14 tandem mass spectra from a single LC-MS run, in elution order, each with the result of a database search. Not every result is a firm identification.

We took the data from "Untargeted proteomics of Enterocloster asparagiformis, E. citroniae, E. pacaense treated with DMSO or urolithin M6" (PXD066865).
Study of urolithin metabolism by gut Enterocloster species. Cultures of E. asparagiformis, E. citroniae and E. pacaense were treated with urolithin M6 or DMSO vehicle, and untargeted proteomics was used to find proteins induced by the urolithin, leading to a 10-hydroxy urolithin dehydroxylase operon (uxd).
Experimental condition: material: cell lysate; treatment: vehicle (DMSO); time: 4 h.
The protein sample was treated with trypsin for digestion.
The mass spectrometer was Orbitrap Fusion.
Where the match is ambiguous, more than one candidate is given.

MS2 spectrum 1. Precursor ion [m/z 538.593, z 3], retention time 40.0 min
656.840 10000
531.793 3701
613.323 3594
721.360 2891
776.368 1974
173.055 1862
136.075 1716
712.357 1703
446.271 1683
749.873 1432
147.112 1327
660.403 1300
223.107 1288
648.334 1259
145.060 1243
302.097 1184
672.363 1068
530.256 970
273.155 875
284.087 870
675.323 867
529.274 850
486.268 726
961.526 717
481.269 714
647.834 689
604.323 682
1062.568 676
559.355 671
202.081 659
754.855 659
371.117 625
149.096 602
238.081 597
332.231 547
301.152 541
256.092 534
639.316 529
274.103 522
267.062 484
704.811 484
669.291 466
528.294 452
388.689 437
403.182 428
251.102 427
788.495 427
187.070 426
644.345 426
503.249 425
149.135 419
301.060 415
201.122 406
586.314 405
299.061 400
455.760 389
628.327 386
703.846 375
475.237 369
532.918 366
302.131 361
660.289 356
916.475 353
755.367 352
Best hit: DGESYTDK[+58.0055]TINGKK
Confidence: 55%
Alternative assignments: none of these, probability 45%
Interpreted peaks: y11 2+ 656.840 | y9 2+ 531.793 | y10 2+ 613.323 | y12 2+ 721.360 | b2 173.055 | immonium Y 136.075 | y12-H2O 2+ 712.357 | y4 446.271 | y13 2+ 749.873 | y1 147.112 | y6 660.403 | internal-SY-CO 223.107 | y11-NH3 2+ 648.334 | a2 145.060 | b3 302.097 | b3-H2O 284.087 | y8 961.526 | y8 2+ 481.269 | y11-H2O 2+ 647.834 | y10-H2O 2+ 604.323 | y9 1062.568 | y5 559.355 | b4-H2O 371.117 | y3 332.231 | a3 274.103 | internal-TDK[+58.0055] 403.182 | internal-SY 251.102 | internal-GE 187.070 | p-NH3 3+ 532.918 | internal-DK[+58.0055] 302.131

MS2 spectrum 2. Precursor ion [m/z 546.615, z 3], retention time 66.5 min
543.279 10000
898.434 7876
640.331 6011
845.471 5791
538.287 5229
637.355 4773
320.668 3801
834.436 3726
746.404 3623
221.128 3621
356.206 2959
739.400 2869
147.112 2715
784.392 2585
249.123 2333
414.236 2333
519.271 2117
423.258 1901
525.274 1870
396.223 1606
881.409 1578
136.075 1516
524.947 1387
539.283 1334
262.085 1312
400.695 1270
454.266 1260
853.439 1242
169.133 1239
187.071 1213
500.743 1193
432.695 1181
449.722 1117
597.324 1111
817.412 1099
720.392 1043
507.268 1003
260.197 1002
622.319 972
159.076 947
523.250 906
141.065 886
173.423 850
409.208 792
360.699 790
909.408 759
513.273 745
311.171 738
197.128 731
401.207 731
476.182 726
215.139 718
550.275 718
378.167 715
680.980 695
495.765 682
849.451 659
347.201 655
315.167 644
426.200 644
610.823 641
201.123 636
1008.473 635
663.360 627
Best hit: GEKVEPVNM[+15.9949]VDYIK via the M+1 peak
Confidence: 99%
Elemental formula: C72H117N17O24S
Matched intensity: 66%
Cleavages seen: 12 of 13
Order not shown by the fragments: G1-E2
Interpreted peaks: b5 543.279 | y7 898.434 | b6 640.331 | y4 538.287 | y5 637.355 | b6 2+ 320.668 | y7-CH4SO 834.436 | b7 739.400 | y1 147.112 | y6 784.392 | b4 414.236 | y3 423.258 | b5-H2O 525.274 | b4-H2O 396.223 | y7-NH3 881.409 | immonium Y 136.075 | p-CH4SO 3+ 524.947 | internal-NM[+15.9949] 262.085 | internal-KVEP 454.266 | b8 853.439 | internal-PV-CO 169.133 | b2 187.071 | b9 2+ 500.743 | y7 2+ 449.722 | y6-CH4SO 720.392 | y2 260.197 | b6-H2O 622.319 | a2 159.076 | internal-PVN 311.171 | internal-PV 197.128 | internal-NM[+15.9949]VD 476.182 | b10 2+ 550.275 | internal-VDY 378.167 | b3 315.167

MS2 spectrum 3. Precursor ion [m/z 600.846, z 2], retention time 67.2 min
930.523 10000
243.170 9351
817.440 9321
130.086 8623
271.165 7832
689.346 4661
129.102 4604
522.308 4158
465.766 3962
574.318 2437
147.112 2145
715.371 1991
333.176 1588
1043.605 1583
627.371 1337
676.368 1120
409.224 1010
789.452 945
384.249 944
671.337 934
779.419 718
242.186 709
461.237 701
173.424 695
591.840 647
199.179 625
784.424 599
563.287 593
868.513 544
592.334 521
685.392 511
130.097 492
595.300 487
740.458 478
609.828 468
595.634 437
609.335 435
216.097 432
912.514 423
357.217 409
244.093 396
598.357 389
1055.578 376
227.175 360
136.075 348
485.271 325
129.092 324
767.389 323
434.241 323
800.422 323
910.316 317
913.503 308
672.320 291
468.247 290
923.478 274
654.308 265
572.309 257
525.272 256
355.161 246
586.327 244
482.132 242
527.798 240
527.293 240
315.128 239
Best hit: none found

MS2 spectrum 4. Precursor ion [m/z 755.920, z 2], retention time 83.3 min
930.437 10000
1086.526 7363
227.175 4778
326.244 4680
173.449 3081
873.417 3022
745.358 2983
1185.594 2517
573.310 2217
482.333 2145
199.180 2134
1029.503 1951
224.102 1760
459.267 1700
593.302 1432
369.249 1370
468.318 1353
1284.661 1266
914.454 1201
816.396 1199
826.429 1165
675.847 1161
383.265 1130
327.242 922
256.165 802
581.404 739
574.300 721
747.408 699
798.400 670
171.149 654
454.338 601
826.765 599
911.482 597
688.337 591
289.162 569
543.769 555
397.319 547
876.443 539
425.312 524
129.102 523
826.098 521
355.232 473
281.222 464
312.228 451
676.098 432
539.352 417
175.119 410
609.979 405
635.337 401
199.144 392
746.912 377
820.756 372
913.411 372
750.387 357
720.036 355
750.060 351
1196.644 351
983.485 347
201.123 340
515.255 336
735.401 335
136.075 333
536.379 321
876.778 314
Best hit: IIVVGVGGAGN[+0.9840]NAVNR
Confidence: 60%
Alternative assignments: IIVVGVGGAGNN[+0.9840]AVNR, probability 35%
The site of the modification is ambiguous.
Interpreted peaks (best match): y10 930.437 | y12 1086.526 | b2 227.175 | b3 326.244 | y9 873.417 | y7 745.358 | y13 1185.594 | y5 573.310 | b5 482.333 | a2 199.180 | y11 1029.503 | y4 459.267 | y13 2+ 593.302 | internal-IVVG 369.249 | y14 1284.661 | y8 816.396 | internal-VVG 256.165 | b6 581.404 | p-NH3 2+ 747.408 | internal-VV-CO 171.149 | a5 454.338 | y6 688.337 | y2 289.162 | y12 2+ 543.769 | a4 397.319 | b4 425.312 | internal-VVGV 355.232 | internal-IVV 312.228 | y1 175.119 | internal-VV 199.144 | p-H2O 2+ 746.912 | y10-NH3 913.411 | y11 2+ 515.255

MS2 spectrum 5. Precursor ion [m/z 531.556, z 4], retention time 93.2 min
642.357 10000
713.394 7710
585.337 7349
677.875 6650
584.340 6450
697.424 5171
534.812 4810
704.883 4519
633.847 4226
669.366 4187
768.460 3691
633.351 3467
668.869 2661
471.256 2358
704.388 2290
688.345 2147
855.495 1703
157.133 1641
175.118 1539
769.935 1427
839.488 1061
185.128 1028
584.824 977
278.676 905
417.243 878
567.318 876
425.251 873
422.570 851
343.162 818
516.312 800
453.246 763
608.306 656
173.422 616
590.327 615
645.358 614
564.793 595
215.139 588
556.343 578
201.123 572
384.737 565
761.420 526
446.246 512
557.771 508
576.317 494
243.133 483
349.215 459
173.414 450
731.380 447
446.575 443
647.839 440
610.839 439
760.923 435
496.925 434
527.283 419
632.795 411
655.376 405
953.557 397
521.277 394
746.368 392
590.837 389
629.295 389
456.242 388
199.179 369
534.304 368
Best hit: KLNDILAANTGRPIEVIER via the M+1 peak
Confidence: 99%
Elemental formula: C92H160N28O29
Matched intensity: 85%
Cleavages seen: 12 of 18
Order not shown by the fragments: K1-D4, G11-R12, P13-I14, I17-E18
Interpreted peaks: y11 2+ 642.357 | y13 2+ 713.394 | y10 2+ 585.337 | y12 2+ 677.875 | b5 584.340 | b6 697.424 | y9 2+ 534.812 | y13-NH3 2+ 704.883 | y11-NH3 2+ 633.847 | y12-NH3 2+ 669.366 | b7 768.460 | y11-H2O 2+ 633.351 | y12-H2O 2+ 668.869 | b4 471.256 | y13-H2O 2+ 704.388 | y7 855.495 | internal-LA-CO 157.133 | y1 175.118 | y14 2+ 769.935 | b8 839.488 | internal-LA 185.128 | y3 417.243 | b5-NH3 567.318 | internal-LND 343.162 | y4 516.312 | b4-H2O 453.246 | y5 645.358 | internal-IE-CO 215.139 | a5 556.343 | b7 2+ 384.737 | y14-NH3 2+ 761.420 | internal-IE 243.133 | b6 2+ 349.215 | y14-H2O 2+ 760.923 | internal-LNDI 456.242

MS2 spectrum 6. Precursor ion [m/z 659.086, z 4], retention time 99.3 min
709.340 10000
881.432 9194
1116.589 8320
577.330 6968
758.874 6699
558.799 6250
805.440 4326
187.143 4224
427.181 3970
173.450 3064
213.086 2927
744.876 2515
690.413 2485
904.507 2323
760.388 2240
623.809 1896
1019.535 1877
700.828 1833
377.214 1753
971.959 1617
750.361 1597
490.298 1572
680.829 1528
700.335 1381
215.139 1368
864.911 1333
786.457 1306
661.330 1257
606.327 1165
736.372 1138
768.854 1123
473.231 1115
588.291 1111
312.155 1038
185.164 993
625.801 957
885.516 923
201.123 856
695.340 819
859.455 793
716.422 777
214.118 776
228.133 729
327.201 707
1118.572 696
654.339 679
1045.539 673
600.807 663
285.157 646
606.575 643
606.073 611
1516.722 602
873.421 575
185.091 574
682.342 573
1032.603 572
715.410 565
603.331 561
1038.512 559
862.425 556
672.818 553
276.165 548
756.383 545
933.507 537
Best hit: KFEIGREDEAANGVPDVDISITTR via the M+1 peak
Confidence: 99%
Elemental formula: C112H182N32O41
Matched intensity: 67%
Cleavages seen: 13 of 23
Order not shown by the fragments: K1-A10, T23-R24
Interpreted peaks: b13 2+ 709.340 | y10 1116.589 | y5 577.330 | b14 2+ 758.874 | y10 2+ 558.799 | y7 805.440 | internal-IT-CO 187.143 | internal-PDVD 427.181 | internal-PD 213.086 | y6 690.413 | y8 904.507 | b11 2+ 623.809 | y9 1019.535 | b13-NH3 2+ 700.828 | y3 377.214 | b18 2+ 971.959 | b14-NH3 2+ 750.361 | y4 490.298 | b12 2+ 680.829 | b13-H2O 2+ 700.335 | internal-IT 215.139 | b16 2+ 864.911 | b13 3+ 473.231 | b10 2+ 588.291 | internal-VPD 312.155 | internal-IS 201.123 | p-H2O 4+ 654.339 | internal-PD-CO 185.091 | y2 276.165 | y15-NH3 2+ 756.383

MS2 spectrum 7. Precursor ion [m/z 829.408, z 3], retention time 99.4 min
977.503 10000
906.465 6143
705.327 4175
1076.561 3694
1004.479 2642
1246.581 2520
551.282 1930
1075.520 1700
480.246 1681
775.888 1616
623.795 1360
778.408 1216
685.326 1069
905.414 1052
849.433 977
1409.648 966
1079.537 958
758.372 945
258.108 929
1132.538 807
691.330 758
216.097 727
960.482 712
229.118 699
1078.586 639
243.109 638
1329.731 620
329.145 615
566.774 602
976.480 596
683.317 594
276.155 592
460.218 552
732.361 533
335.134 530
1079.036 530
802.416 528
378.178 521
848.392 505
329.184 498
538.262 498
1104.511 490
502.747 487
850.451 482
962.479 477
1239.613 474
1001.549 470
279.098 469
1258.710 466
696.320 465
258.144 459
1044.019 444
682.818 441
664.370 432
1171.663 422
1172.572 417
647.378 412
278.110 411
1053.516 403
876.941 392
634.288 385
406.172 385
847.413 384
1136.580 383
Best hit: AADAAERYGVAGNYVAGANIAGFEK via the M+1 peak
Confidence: 99%
Elemental formula: C109H165N31O36
Matched intensity: 76%
Cleavages seen: 18 of 24
Order not shown by the fragments: A1-D3, A5-R7, G22-F23, E24-K25
Interpreted peaks: y10 977.503 | y9 906.465 | b14 2+ 705.327 | y11 1076.561 | b10 1004.479 | b13 1246.581 | y5 551.282 | b11 1075.520 | y4 480.246 | b13 2+ 623.795 | y7 778.408 | b7 685.326 | b9 905.414 | y8 849.433 | b14 1409.648 | y21 2+ isotope 1079.537 | b3 258.108 | b12 1132.538 | y10-NH3 960.482 | internal-AGN 243.109 | b4 329.145 | b12 2+ 566.774 | a10 976.480 | y2 276.155 | y15-H2O 2+ 732.361 | internal-GNY 335.134 | y21 2+ 1079.036 | b8 848.392 | b11 2+ 538.262 | b10 2+ 502.747 | b14-H2O 2+ 696.320 | y2-H2O 258.144 | y6 664.370 | internal-AGNY 406.172

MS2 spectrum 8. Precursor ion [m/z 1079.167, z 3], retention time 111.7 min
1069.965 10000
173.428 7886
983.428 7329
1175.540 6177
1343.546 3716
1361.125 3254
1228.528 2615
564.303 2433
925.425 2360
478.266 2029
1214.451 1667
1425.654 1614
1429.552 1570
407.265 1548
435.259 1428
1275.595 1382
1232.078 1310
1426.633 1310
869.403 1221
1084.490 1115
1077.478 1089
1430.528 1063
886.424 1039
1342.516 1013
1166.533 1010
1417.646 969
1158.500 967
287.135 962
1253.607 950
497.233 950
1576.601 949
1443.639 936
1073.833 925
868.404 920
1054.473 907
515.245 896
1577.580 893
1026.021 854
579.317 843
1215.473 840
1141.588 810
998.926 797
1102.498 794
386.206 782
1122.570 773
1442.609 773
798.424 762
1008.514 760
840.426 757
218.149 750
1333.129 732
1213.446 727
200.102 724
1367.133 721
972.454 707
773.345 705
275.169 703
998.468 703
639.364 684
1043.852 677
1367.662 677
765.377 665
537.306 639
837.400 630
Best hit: no peptide assigned

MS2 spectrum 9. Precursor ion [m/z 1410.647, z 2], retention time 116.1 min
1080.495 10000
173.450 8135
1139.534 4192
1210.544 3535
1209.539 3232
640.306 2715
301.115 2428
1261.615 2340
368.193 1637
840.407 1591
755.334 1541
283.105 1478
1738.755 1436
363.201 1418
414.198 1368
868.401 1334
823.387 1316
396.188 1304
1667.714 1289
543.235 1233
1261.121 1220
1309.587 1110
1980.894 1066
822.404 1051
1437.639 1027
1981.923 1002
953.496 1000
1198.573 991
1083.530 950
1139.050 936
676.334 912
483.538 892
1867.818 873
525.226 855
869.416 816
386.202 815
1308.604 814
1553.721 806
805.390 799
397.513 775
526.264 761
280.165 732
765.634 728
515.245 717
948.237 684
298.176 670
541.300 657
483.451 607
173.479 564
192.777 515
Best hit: EGNIEPSILEAN[+0.9840]DEVEPDLDNYSTR
Confidence: 85%
Alternative assignments: none of these, probability 15%
Elemental formula: C118H182N30O50
Matched intensity: 66%
Cleavages seen: 16 of 24
Order not shown by the fragments: E1-N3, S7-I8, N12-D13, P17-D18, D20-N21, S23-R25
Interpreted peaks: y9 1080.495 | y20 2+ 1139.534 | y10 isotope 1210.544 | y10 1209.539 | b6 640.306 | b3 301.115 | b8 840.407 | y6 755.334 | b3-H2O 283.105 | y15 1738.755 | y3 363.201 | b4 414.198 | y7 868.401 | b8-NH3 823.387 | b4-H2O 396.188 | y14 1667.714 | b5 543.235 | y17 1980.894 | b8-H2O 822.404 | y12 1437.639 | b9 953.496 | y16 1867.818 | b5-H2O 525.226 | a4 386.202 | y11 1308.604 | y4 526.264 | internal-PSI-H2O 280.165 | a5 515.245 | internal-PSI 298.176

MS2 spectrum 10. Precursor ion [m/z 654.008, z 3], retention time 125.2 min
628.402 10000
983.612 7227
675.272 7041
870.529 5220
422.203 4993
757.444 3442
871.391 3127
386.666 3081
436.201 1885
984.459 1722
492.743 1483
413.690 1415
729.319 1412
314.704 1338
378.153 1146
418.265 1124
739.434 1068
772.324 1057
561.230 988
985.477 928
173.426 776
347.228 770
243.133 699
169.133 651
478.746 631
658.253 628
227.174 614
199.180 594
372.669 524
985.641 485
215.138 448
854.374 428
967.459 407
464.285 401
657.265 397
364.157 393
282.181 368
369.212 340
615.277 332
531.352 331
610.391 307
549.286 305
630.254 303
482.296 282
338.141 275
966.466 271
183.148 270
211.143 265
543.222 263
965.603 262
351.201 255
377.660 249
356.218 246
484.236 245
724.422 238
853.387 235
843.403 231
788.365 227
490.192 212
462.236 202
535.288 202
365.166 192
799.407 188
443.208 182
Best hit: QGFM[+15.9949]DAN[+0.9840]PVLLEPIASLK
Confidence: 50%
Alternative assignments: Q[+0.9840]GFM[+15.9949]DANPVLLEPIASLK, probability 40%
Interpreted peaks (best match): y6 628.402 | y9 983.612 | y8 870.529 | y7 757.444 | y6 2+ 314.704 | y4 418.265 | y7-H2O 739.434 | y3 347.228 | internal-LE 243.133 | internal-LL 227.174 | internal-LL-CO 199.180 | internal-LE-CO 215.138 | internal-PIA 282.181 | internal-PIAS 369.212 | y5 531.352 | y6-H2O 610.391 | internal-PIASL 482.296 | internal-PI-CO 183.148 | internal-PI 211.143 | y9-H2O 965.603 | internal-LLE 356.218

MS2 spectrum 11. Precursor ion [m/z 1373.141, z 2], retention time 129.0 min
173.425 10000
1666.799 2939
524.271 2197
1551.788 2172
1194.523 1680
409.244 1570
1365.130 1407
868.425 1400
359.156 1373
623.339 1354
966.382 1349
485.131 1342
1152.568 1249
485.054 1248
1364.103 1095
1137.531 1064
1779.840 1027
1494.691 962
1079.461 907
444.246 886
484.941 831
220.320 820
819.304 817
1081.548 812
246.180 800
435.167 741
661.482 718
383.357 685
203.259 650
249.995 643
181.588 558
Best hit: TAADIAC[+58.0055]DFLN[+0.9840]GKDVANVNMVDYVK
Confidence: 90%
Interpreted peaks: y15 1666.799 | y4 524.271 | y14 1551.788 | y3 409.244 | y7 868.425 | b4 359.156 | y5 623.339 | b9 966.382 | y10 1152.568 | y20 2+ 1137.531 | b10 1079.461 | b8 819.304 | y9 1081.548 | y2 246.180

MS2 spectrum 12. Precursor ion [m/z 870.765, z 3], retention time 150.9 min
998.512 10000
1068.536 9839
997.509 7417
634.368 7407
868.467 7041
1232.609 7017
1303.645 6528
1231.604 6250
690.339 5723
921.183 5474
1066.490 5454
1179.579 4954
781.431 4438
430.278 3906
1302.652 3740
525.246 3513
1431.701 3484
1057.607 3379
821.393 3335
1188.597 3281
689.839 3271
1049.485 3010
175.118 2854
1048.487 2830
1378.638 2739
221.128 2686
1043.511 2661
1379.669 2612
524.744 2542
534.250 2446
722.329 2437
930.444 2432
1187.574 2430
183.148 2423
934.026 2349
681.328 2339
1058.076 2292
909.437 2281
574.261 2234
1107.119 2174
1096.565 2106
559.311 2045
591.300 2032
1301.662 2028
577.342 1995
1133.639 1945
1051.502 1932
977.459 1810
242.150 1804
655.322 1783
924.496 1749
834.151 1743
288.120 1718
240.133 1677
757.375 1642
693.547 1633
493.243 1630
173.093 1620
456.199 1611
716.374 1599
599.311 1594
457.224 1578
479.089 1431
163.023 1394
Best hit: AGNHLNDVSSAIQAYAESFGFGVVR via the M+1 peak
Confidence: 99%
Elemental formula: C115H173N33O37
Matched intensity: 62%
Cleavages seen: 15 of 24
Order not shown by the fragments: A1-L5, N6-D7, S9-A11, G22-V24
Interpreted peaks: y9 isotope 998.512 | y10 1068.536 | y9 997.509 | y6 634.368 | y8 868.467 | y23-NH3 2+ 1232.609 | y12 isotope 1303.645 | y11 1231.604 | b14 2+ isotope 690.339 | b11 1066.490 | b12 1179.579 | y7 781.431 | y4 430.278 | y12 1302.652 | b11-NH3 2+ 525.246 | b8 821.393 | b14 2+ 689.839 | b11-NH3 1049.485 | y1 175.118 | b11-H2O 1048.487 | b11-H2O 2+ 524.744 | b7 722.329 | b14-NH3 2+ 681.328 | y5 577.342 | y10-NH3 1051.502 | b10-H2O 977.459 | internal-IQ 242.150 | internal-AES 288.120 | b5 493.243

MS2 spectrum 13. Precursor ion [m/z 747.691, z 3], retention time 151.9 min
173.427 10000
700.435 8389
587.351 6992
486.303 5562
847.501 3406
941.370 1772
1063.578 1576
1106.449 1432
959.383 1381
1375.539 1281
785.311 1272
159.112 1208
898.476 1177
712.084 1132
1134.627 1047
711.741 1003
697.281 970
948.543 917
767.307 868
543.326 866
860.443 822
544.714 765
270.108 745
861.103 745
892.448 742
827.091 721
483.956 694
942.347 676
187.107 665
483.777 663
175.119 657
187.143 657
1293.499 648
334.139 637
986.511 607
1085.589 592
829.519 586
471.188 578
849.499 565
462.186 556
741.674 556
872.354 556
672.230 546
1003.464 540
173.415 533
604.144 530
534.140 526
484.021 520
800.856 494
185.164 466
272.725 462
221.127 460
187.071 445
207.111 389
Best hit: C[+58.0055]PNPDSISSFADTFLTPTLR via the M+1 peak
Confidence: 90%
Interpreted peaks: y6 700.435 | y5 587.351 | y4 486.303 | y7 847.501 | b9-H2O 941.370 | y9 1063.578 | b10 1106.449 | b9 959.383 | b13-H2O 1375.539 | b7 785.311 | y10 1134.627 | y8 948.543 | b7-H2O 767.307 | b9-NH3 942.347 | y1 175.119 | internal-FAD 334.139 | p-NH3 3+ 741.674 | b8 872.354 | b6 672.230 | internal-AD 187.071

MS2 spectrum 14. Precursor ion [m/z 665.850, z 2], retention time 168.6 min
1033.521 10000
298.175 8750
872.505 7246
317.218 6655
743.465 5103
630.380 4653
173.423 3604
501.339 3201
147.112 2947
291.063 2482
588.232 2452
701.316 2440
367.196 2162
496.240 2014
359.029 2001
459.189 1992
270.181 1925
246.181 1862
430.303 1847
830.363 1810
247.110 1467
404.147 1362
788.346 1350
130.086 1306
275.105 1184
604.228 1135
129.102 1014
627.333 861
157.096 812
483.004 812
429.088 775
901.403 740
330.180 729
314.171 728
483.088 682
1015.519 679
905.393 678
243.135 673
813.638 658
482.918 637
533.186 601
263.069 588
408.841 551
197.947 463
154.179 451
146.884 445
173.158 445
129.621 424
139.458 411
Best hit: [+27.9949]-GVLC[+58.0055]EIEAIAVK
Confidence: 40%
Alternative assignments: none of these, probability 60%
Interpreted peaks: y9 1033.521 | b3 298.175 | y8 872.505 | y3 317.218 | y7 743.465 | y6 630.380 | y5 501.339 | y1 147.112 | internal-C[+58.0055]E 291.063 | b5 588.232 | b6 701.316 | b4 459.189 | a3 270.181 | y2 246.181 | y4 430.303 | b7 830.363 | internal-LC[+58.0055]-CO 247.110 | internal-LC[+58.0055]E 404.147 | y1-NH3 130.086 | internal-LC[+58.0055] 275.105 | y1-H2O 129.102 | a2 157.096 | b8 901.403 | internal-IEA 314.171 | y9-H2O 1015.519 | internal-EI 243.135 | internal-C[+58.0055]E-CO 263.069